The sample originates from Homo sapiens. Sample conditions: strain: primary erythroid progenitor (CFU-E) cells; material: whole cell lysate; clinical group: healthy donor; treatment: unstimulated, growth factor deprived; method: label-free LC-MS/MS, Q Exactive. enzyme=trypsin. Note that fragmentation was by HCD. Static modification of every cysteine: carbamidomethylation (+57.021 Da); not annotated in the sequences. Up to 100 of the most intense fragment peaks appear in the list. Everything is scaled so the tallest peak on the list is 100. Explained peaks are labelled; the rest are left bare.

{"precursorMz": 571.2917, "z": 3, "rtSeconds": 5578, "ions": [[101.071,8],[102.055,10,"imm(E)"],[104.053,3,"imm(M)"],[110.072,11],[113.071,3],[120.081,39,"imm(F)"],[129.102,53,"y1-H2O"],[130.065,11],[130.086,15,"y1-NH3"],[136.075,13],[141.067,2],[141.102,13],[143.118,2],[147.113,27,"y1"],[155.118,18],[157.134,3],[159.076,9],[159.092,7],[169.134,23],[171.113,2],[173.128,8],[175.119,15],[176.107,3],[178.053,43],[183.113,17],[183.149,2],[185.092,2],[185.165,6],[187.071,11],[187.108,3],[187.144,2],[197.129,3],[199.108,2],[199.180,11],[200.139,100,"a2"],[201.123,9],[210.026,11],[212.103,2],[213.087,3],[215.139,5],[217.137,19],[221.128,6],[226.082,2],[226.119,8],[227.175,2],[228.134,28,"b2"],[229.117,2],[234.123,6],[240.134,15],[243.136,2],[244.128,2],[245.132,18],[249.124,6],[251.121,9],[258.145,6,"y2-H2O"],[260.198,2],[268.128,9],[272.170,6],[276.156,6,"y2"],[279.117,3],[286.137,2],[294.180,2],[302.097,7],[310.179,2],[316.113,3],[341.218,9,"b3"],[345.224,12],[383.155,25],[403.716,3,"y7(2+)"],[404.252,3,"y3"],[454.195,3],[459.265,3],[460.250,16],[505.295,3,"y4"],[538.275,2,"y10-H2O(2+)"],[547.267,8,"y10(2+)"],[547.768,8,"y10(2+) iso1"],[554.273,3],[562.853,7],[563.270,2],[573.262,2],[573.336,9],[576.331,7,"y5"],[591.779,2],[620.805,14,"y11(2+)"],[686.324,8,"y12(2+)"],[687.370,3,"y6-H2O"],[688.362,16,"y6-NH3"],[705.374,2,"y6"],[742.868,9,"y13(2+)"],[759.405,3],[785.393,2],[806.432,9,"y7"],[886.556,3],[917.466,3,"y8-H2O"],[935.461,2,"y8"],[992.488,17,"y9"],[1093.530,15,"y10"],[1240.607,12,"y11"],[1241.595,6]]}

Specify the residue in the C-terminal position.
K = lysine.

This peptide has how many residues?
Residues: 15.

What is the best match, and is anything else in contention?
NILMFTGETEATKEK
Conf.: firm
Alternatives: -

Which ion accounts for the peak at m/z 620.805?
m/z 620.805 is assigned as y11(2+), that is, the last 11 residues (FTGETEATKEK), charge 2+.